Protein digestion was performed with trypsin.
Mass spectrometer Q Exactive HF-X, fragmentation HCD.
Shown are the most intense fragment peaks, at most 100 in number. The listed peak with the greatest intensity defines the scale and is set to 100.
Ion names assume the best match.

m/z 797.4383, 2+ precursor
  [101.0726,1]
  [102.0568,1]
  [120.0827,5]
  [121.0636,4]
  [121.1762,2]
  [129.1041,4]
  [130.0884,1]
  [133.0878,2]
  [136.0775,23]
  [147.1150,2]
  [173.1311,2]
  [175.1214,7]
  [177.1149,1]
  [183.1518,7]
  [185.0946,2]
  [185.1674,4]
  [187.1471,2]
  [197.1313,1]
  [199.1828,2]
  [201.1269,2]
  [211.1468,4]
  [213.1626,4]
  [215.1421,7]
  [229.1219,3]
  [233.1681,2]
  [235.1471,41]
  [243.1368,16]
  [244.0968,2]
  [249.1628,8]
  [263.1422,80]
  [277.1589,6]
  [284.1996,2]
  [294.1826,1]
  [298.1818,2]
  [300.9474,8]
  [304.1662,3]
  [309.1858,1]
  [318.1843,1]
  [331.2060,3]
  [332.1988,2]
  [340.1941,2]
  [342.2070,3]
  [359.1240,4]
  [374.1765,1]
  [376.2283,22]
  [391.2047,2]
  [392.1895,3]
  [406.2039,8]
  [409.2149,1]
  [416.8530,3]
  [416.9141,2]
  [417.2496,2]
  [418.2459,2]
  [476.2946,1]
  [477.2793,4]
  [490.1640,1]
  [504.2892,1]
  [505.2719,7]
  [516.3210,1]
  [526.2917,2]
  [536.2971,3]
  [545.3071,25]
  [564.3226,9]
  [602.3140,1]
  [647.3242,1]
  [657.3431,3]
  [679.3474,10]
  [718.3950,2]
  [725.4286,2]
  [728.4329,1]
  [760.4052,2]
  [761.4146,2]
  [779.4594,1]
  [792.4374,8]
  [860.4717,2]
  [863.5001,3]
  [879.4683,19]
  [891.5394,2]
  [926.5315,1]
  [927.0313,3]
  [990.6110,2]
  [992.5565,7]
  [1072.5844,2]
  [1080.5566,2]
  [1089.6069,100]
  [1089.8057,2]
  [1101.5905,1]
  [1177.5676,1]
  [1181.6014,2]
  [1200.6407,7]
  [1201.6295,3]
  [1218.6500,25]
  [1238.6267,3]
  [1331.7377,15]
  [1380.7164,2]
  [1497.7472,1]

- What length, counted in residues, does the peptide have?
  Residues: 13.

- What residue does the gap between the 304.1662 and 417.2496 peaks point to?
  The peaks are 113.0834 apart, matching leucine or isoleucine (L/I) with residue mass 113.0841.

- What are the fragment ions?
  102.0568 -> immonium E, 120.0827 -> immonium F, 136.0775 -> immonium Y, 173.1311 -> int LS-CO, 175.1214 -> y(1), 183.1518 -> int PL-CO, 201.1269 -> int LS, 211.1468 -> int PL, 215.1421 -> int IE-CO, 229.1219 -> int ID, 235.1471 -> a(2), 243.1368 -> int IE, 249.1628 -> int YI-CO, 263.1422 -> b(2), 277.1589 -> int YI, 298.1818 -> int PLS, 304.1662 -> y(2), 376.2283 -> b(3), 406.2039 -> int YIE, 417.2496 -> y(3), 477.2793 -> a(4), 505.2719 -> b(4), 526.2917 -> int PLSID, 536.2971 -> y(9)-H2O^2+, 545.3071 -> y(9)^2+, 564.3226 -> y(4), 679.3474 -> y(5), 792.4374 -> y(6), 879.4683 -> y(7), 992.5565 -> y(8), 1072.5844 -> y(9)-NH3, 1089.6069 -> y(9), 1200.6407 -> y(10)-H2O, 1201.6295 -> y(10)-NH3, 1218.6500 -> y(10), 1331.7377 -> y(11)

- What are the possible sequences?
  VYIEPLSIDFIER
Est. probability: 0.99

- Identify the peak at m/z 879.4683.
  You are looking at y(7) at m/z 879.4683, which corresponds to the last 7 residues (SIDFIER), charge 1+.

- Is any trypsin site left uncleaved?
  None.